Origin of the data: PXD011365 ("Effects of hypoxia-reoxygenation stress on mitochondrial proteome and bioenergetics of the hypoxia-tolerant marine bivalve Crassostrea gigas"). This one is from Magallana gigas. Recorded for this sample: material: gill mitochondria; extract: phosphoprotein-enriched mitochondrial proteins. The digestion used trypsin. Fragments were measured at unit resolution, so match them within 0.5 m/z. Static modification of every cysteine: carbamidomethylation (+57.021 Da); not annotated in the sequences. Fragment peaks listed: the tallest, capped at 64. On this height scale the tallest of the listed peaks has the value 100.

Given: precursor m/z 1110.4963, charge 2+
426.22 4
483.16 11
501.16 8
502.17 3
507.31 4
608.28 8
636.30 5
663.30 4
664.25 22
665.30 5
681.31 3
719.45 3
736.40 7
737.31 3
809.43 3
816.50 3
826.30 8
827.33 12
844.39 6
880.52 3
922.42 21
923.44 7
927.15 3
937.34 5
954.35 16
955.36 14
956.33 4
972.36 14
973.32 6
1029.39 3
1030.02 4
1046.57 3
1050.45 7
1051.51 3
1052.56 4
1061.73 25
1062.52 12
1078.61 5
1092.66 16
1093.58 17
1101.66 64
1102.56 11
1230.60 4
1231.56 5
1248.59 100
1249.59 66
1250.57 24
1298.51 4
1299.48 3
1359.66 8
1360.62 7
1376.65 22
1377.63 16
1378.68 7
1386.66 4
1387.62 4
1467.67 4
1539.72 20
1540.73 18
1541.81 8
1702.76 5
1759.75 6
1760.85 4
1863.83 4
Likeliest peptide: QCATGYYQPTQWQTSCIK - secure
Theoretical neutral mass: 2218.9776 Da | Error: +0.2 ppm | Share of listed intensity explained: 72% | Bonds covered: 11 of 17 | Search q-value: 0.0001 | Species: Magallana gigas
Matched peaks:
ion	m/z
y_4	507.31
y_5	608.28
y_6	736.40
y_7	922.42
y_8	1050.45
y_10	1248.59
y_11	1376.65
y_12	1539.72
y_13	1702.76
y_14	1759.75
y_14++	880.52
y_17++	1046.57
b_6	681.31
b_7	844.39
b_8	972.36
b_11	1298.51
y_6-NH3	719.45
y_10-H2O	1230.60
y_10-NH3	1231.56
y_11-NH3	1359.66
b_5-NH3	501.16
b_6-H2O	663.30
b_6-NH3	664.25
b_7-H2O	826.30
b_7-NH3	827.33
b_8-H2O	954.35
b_12-NH3	1467.67
precursor-H2O++	1101.66
b_5-NH3 isotope	502.17
b_6-NH3 isotope	665.30
y_6 isotope	737.31
y_7 isotope	923.44
b_8 isotope	973.32
y_10 isotope	1249.59
b_11 isotope	1299.48
y_11-NH3 isotope	1360.62
y_11 isotope	1377.63
y_12 isotope	1540.73
y_14 isotope	1760.85